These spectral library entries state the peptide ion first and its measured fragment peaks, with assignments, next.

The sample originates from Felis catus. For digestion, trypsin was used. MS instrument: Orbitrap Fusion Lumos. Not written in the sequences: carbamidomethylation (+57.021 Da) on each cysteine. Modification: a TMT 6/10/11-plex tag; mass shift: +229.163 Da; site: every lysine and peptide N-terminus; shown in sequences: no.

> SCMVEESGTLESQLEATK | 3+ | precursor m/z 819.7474
- 110.071 ... 191
- 136.075 ... 135
- 215.138 ... 114 int. TL
- 216.098 ... 128 int. SQ
- 228.097 ... 132
- 230.170 ... 614 whole tag
- 243.133 ... 140 int. LE
- 354.173 ... 86
- 376.275 ... 851 y1
- 418.696 ... 108
- 477.233 ... 116 b2
- 477.323 ... 605 y2
- 526.733 ... 106
- 530.351 ... 108 y3-H2O
- 548.360 ... 816 y3
- 573.345 ... 130
- 596.763 ... 213
- 605.766 ... 152
- 608.273 ... 340 b3
- 639.305 ... 217
- 653.303 ... 175
- 659.391 ... 221 y4-H2O
- 677.402 ... 999 y4
- 707.341 ... 608 b4
- 717.827 ... 115
- 790.484 ... 542 y5
- 836.383 ... 628 b5
- 918.542 ... 96 y6
- 954.525 ... 243
- 965.425 ... 705 b6
- 976.564 ... 88
- 1005.575 ... 226 y7
- 1052.456 ... 269 b7
- 1109.479 ... 246 b8
- 1134.617 ... 88 y8
- 1166.499 ... 96
- 1182.526 ... 109 a9
- 1192.513 ... 576 b9-H2O
- 1210.525 ... 384 b9
- 1323.606 ... 95 b10
Confidence in the match: confident

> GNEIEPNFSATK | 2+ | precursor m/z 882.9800
- 142.321 ... 87
- 142.632 ... 87
- 150.873 ... 89
- 154.113 ... 81
- 155.060 ... 92
- 178.240 ... 205
- 196.162 ... 84
- 230.169 ... 617 whole tag
- 248.177 ... 118
- 294.778 ... 96
- 298.999 ... 111
- 312.732 ... 100
- 376.274 ... 338 y1
- 477.320 ... 198 y2
- 502.282 ... 149 a3
- 530.276 ... 598 b3
- 541.416 ... 96
- 548.357 ... 208 y3
- 615.362 ... 125 a4
- 635.391 ... 206 y4
- 642.365 ... 108
- 643.359 ... 330 b4
- 674.575 ... 115
- 744.405 ... 181 a5
- 772.401 ... 999 b5
- 850.948 ... 283
- 860.973 ... 126
- 873.970 ... 244 parent-H2O^2+
- 983.491 ... 132 b7
- 993.554 ... 980 y7
- 1058.858 ... 144
- 1122.596 ... 162 y8
- 1217.594 ... 178 b9
- 1235.680 ... 189 y9
- 1288.644 ... 120 b10
- 1415.606 ... 121
- 1535.754 ... 127
- 1606.814 ... 142
- 1607.814 ... 211
- 1609.823 ... 160
Confidence in the match: confident

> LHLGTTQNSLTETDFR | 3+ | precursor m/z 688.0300
- 110.071 ... 170 immonium H
- 136.075 ... 149
- 175.118 ... 209 y1
- 230.169 ... 404 whole tag
- 240.659 ... 138 b2^2+
- 248.180 ... 156
- 297.202 ... 131 b3^2+
- 305.160 ... 112 y2-NH3
- 315.259 ... 94 a1
- 322.186 ... 999 y2
- 325.713 ... 225 b4^2+
- 343.253 ... 321 b1
- 367.231 ... 356 b5-H2O^2+
- 376.236 ... 119 b5^2+
- 376.275 ... 100
- 408.748 ... 212
- 417.755 ... 283 b6-H2O^2+
- 426.268 ... 116
- 480.312 ... 787 b2
- 481.782 ... 106 b7-H2O^2+
- 490.789 ... 211 b7^2+
- 538.261 ... 119 y4
- 538.816 ... 109
- 547.809 ... 155 b8^2+
- 582.320 ... 227 b9-H2O^2+
- 591.326 ... 90 b9^2+
- 593.397 ... 230 b3
- 650.417 ... 258 b4
- 667.305 ... 210 y5
- 733.452 ... 113 b5-H2O
- 751.467 ... 171 b5
- 768.350 ... 598 y6
- 881.434 ... 311 y7
- 930.457 ... 97
- 968.464 ... 304 y8
- 1065.484 ... 137 y9-NH3
- 1082.510 ... 329 y9
- 1123.539 ... 96
- 1193.535 ... 91 y10-NH3
- 1210.569 ... 92 y10
Confidence in the match: confident